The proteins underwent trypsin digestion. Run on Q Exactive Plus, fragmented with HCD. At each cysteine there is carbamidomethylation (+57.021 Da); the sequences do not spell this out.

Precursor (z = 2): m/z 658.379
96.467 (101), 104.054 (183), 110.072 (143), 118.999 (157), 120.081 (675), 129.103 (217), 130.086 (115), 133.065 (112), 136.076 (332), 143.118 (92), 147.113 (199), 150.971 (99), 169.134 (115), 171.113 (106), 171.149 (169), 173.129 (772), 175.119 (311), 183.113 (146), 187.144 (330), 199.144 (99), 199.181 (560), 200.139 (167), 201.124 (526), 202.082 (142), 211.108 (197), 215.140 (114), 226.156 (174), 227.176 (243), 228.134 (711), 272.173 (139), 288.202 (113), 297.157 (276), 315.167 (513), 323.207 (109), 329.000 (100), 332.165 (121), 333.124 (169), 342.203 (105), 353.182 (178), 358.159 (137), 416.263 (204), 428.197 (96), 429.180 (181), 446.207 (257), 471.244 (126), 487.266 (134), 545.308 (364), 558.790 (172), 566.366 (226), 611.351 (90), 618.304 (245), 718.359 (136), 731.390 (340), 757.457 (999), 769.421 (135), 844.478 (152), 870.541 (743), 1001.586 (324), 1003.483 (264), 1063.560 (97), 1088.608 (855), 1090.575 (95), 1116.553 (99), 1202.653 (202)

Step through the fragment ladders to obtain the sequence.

At charge 2+, a precursor m/z of 658.379 gives a neutral mass of 1314.743 Da.

Stepping through the y ions from the C-terminus, beginning from water plus a proton (19.018):
y1 175.119: +156.101 = R
y2 288.202: +113.083 = L/I
y3 416.263: +128.061 = Q
y4 545.308: +129.045 = E
y6 757.457: +212.149 = a gap (could be L/I + V, in either order)
y7 870.541: +113.084 = L/I
y8 1001.586: +131.045 = M
y9 1088.608: +87.022 = S
y10 1202.653: +114.045 = N
The whole peptide (MH+) lies 113.10 above the last y ion, matching L/I

b ions in order from the N-terminus, measured from a proton (1.007):
b2 228.134: +227.127 = a gap (could be A + R, or L/I + N, or Q + V, in either order)
b3 315.167: +87.033 = S
b4 446.207: +131.040 = M

That gives LNSML[212.149 Da]EQLR; these steps do not settle the rest. Leu and Ile weigh the same, so both are written L.

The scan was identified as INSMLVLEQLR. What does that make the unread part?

The gap of 212.149 is VL, calculated 212.152.
The peptide's calculated mass is 1314.733 Da.

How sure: 90%
What each peak is: 104.054 Imm-M; 175.119 y1; 200.139 a2; 202.082 int NS; 211.108 b2-NH3; 228.134 b2; 288.202 y2; 297.157 b3-H2O; 315.167 b3; 332.165 int SML; 333.124 int NSM; 342.203 int VLE; 416.263 y3; 428.197 b4-H2O; 429.180 b4-NH3; 446.207 b4; 545.308 y4; 757.457 y6; 870.541 y7; 1001.586 y8; 1088.608 y9; 1202.653 y10